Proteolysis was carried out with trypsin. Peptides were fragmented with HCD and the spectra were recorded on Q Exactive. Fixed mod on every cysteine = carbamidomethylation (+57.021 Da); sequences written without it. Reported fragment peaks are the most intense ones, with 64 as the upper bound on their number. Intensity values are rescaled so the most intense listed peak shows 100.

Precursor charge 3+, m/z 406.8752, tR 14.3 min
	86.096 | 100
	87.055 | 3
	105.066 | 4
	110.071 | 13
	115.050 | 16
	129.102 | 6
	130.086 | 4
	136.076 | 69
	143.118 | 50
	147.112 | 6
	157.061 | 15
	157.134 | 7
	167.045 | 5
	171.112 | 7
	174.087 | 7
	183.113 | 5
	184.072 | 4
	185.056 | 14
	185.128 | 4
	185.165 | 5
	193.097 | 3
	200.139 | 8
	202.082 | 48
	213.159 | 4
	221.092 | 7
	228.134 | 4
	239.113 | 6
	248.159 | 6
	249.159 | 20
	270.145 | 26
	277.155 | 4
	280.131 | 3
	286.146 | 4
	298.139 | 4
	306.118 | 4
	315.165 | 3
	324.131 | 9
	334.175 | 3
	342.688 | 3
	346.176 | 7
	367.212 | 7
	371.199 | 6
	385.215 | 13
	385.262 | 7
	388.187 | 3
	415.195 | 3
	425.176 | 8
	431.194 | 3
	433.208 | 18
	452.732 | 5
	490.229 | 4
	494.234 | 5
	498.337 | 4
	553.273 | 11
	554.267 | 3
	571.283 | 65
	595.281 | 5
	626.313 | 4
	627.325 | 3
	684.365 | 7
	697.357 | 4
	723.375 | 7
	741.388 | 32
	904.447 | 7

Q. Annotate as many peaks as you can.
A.
| m/z | ion |
|---|---|
| 86.096 | Imm-L/I |
| 87.055 | Imm-N |
| 110.071 | Imm-H |
| 129.102 | y1-H2O |
| 130.086 | y1-NH3 |
| 136.076 | Imm-Y |
| 143.118 | int GI-CO |
| 147.112 | y1 |
| 171.112 | int GI |
| 174.087 | a2 |
| 184.072 | b2-H2O |
| 185.056 | b2-NH3 |
| 193.097 | int YG-CO |
| 200.139 | int NL-CO |
| 202.082 | b2 |
| 221.092 | int YG |
| 228.134 | int NL |
| 239.113 | int HT |
| 248.159 | y2 |
| 249.159 | int LY-CO |
| 277.155 | int LY |
| 286.146 | y5^2 |
| 298.139 | b3-NH3 |
| 306.118 | int GEH-H2O |
| 315.165 | b3 |
| 324.131 | int GEH |
| 334.175 | y6-NH3^2 |
| 342.688 | y6^2 |
| 367.212 | y3-H2O |
| 371.199 | y7^2 |
| 385.215 | y3 |
| 425.176 | int GEHT |
| 452.732 | y8^2 |
| 553.273 | y5-H2O |
| 571.283 | y5 |
| 684.365 | y6 |
| 723.375 | y7-H2O |
| 741.388 | y7 |
| 904.447 | y8 |

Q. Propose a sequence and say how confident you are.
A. SNLYGIGEHTK (confident)